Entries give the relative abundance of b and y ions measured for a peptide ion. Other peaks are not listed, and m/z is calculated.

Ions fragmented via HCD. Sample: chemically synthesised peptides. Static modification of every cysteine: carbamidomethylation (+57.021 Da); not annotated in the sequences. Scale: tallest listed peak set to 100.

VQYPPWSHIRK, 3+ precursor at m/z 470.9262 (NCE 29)
1. 147.113/5 (y1)
2. 228.134/28 (b2)
3. 303.214/1 (y2)
4. 391.198/1 (b3)
5. 413.738/3 (y6++)
6. 416.298/1 (y3)
7. 462.264/31 (y7++)
8. 510.791/100 (y8++)
9. 553.357/4 (y4)
10. 592.322/19 (y9++)
11. 640.389/9 (y5)
12. 826.468/6 (y6)
13. 923.521/45 (y7)
14. 1020.574/7 (y8)

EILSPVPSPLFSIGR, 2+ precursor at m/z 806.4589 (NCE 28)
1. 175.119/6 (y1)
2. 232.140/4 (y2)
3. 243.134/36 (b2)
4. 356.218/24 (b3)
5. 395.235/5 (y7++)
6. 432.257/4 (y4)
7. 443.250/21 (b4)
8. 487.277/18 (y9++)
9. 540.303/5 (b5)
10. 585.338/16 (y11++)
11. 628.854/19 (y12++)
12. 639.371/9 (b6)
13. 789.462/12 (y7)
14. 876.494/4 (y8)
15. 973.547/100 (y9)
16. 1072.615/5 (y10)
17. 1169.668/83 (y11)
18. 1256.700/20 (y12)
19. 1369.784/5 (y13)

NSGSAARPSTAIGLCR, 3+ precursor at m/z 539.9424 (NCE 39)
1. 175.119/49 (y1)
2. 202.082/26 (b2)
3. 259.104/4 (b3)
4. 335.150/8 (y2)
5. 448.234/8 (y3)
6. 487.758/3 (y9++)
7. 505.255/78 (y4)
8. 557.286/13 (b12++)
9. 565.809/7 (y10++)
10. 601.327/32 (y11++)
11. 618.339/28 (y5)
12. 636.846/40 (y12++)
13. 680.362/59 (y13++)
14. 689.376/17 (y6)
15. 708.872/100 (y14++)
16. 752.388/40 (y15++)
17. 790.424/11 (y7)
18. 877.456/7 (y8)
19. 974.509/59 (y9)
20. 1113.565/5 (b12)

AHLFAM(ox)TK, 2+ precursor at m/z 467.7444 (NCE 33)
1. 147.113/30 (y1)
2. 209.103/100 (b2)
3. 322.187/24 (b3)
4. 395.196/14 (y3)
5. 432.226/29 (y7++)
6. 466.233/17 (y4)
7. 613.301/30 (y5)
8. 726.385/49 (y6)